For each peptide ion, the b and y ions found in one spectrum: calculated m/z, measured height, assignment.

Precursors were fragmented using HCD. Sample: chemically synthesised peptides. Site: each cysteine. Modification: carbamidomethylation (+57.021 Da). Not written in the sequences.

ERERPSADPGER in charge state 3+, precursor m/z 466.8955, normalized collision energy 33
175.12	18	y(1)
229.62	6	y(4)++
286.15	9	b(2)
458.24	79	y(4)
471.23	100	b(8)++
492.75	6	y(9)++
548.26	6	b(10)++
557.27	5	y(10)++
612.78	12	b(11)++

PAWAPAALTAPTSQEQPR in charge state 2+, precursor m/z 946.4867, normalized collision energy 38
169.10	72	b(2)
175.12	5	y(1)
272.17	16	y(2)
355.18	85	b(3)
400.23	16	y(3)
426.21	65	b(4)
523.27	5	b(5)
529.27	4	y(4)
594.30	6	b(6)
657.33	4	y(5)
665.34	6	b(7)
744.36	5	y(6)
778.42	1	b(8)
845.41	5	y(7)
942.46	74	y(8)
1013.50	34	y(9)
1114.55	53	y(10)
1227.63	30	y(11)
1298.67	19	y(12)
1369.71	13	y(13)
1466.76	100	y(14)
1537.80	10	y(15)

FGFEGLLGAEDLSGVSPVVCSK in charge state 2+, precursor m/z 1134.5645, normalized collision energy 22
147.11	3	y(1)
234.14	16	y(2)
352.17	3	b(3)
394.18	64	y(3)
481.21	13	b(4)
493.24	37	y(4)
538.23	5	b(5)
592.31	2	y(5)
624.32	4	y(12)++
651.31	31	b(6)
689.37	69	y(6)
764.40	51	b(7)
776.40	100	y(7)
809.41	1	y(16)++
821.42	12	b(8)
865.95	2	y(17)++
875.47	11	y(8)
892.46	18	b(9)
894.46	5	y(18)++
932.49	36	y(9)
958.99	4	y(19)++
1019.52	35	y(10)
1021.50	17	b(10)
1032.52	3	y(20)++
1132.60	14	y(11)
1247.63	18	y(12)
1249.61	18	b(12)
1336.64	11	b(13)
1376.67	22	y(13)
1393.66	3	b(14)
1447.71	14	y(14)
1492.73	26	b(15)
1504.73	54	y(15)
1579.76	13	b(16)
1617.82	16	y(16)
1730.90	3	y(17)
1775.89	4	b(18)
1787.92	2	y(18)
1874.95	5	b(19)

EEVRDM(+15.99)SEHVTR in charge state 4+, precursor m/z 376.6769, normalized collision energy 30
175.12	52	y(1)
256.65	61	y(4)++
276.17	57	y(2)
321.17	4	y(5)++
364.69	18	y(6)++
375.24	100	y(3)
382.85	66	y(9)+++
415.87	33	y(10)+++
438.21	7	y(7)++
512.29	44	y(4)
641.34	6	y(5)

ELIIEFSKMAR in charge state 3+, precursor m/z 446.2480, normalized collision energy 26
175.12	2	y(1)
243.13	17	b(2)
246.16	2	y(2)
253.15	1	y(4)++
296.67	3	y(5)++
356.22	3	b(3)
370.20	23	y(6)++
377.20	8	y(3)
434.72	50	y(7)++
491.26	100	y(8)++
505.29	5	y(4)
547.80	38	y(9)++
592.32	14	y(5)
604.35	2	y(10)++
739.39	20	y(6)
868.43	18	y(7)
981.52	2	y(8)

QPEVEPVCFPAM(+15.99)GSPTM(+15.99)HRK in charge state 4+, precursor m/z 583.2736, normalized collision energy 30
147.11	4	y(1)
226.12	2	b(2)
393.21	2	y(6)++
415.53	22	y(11)+++
440.27	3	y(3)
454.23	4	b(4)
464.56	6	y(12)+++
465.23	5	y(8)++
517.90	2	y(13)+++
538.75	9	y(9)++
574.27	14	y(10)++
583.27	86	b(5)
583.27	86	y(15)+++
622.80	100	y(11)++
680.33	8	b(6)
696.33	24	y(12)++
776.35	33	y(13)++
779.39	16	b(7)
785.41	10	y(6)
929.46	5	y(8)
939.42	8	b(8)
1086.49	3	b(9)

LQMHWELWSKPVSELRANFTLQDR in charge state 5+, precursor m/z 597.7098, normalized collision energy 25
175.12	15	y(1)
209.61	3	y(3)++
242.15	50	b(2)
266.15	11	y(4)++
290.15	13	y(2)
316.67	5	y(5)++
348.67	4	b(5)++
413.19	19	b(6)++
418.20	85	y(3)
447.23	3	b(10)+++
447.23	3	y(7)++
469.73	9	b(7)++
479.58	2	b(11)+++
510.25	13	b(4)
531.29	70	y(4)
549.29	49	y(14)+++
562.77	5	b(8)++
591.99	13	y(15)+++
617.34	25	y(10)++
621.00	25	y(16)+++
622.32	2	b(15)+++
632.34	9	y(5)
670.33	5	b(10)++
681.86	8	y(11)++
683.03	60	y(17)+++
696.33	5	b(5)
718.86	100	b(11)++
720.72	40	y(18)+++
725.38	33	y(12)++
736.05	36	b(18)+++
763.74	13	y(19)+++
774.91	9	y(13)++
779.40	6	y(6)
785.07	46	b(19)+++
818.75	28	b(20)+++
823.44	74	y(14)++
825.37	17	b(6)
825.76	23	y(20)+++
871.45	6	y(21)+++
887.48	2	y(15)++
931.00	4	y(16)++
938.46	10	b(7)
1124.53	2	b(8)
1211.57	3	b(9)

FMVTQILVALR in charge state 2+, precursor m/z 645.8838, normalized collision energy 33
175.12	47	y(1)
279.12	74	b(2)
288.20	16	y(2)
359.24	19	y(3)
378.18	12	b(3)
458.31	23	y(4)
571.39	41	y(5)
684.48	45	y(6)
812.54	40	y(7)
913.58	100	y(8)
1012.65	71	y(9)
1143.69	4	y(10)

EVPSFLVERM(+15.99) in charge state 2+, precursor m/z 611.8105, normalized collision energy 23
166.05	1	y(1)
229.12	5	b(2)
322.15	1	y(2)
326.17	1	b(3)
405.71	1	y(6)++
413.20	1	b(4)
451.20	3	y(3)
497.75	100	y(8)++
529.29	1	b(9)++
547.29	1	y(9)++
550.27	5	y(4)
560.27	1	b(5)
663.35	5	y(5)
673.36	1	b(6)
772.42	1	b(7)
810.42	2	y(6)
897.45	2	y(7)
901.47	1	b(8)
994.50	14	y(8)
1057.57	1	b(9)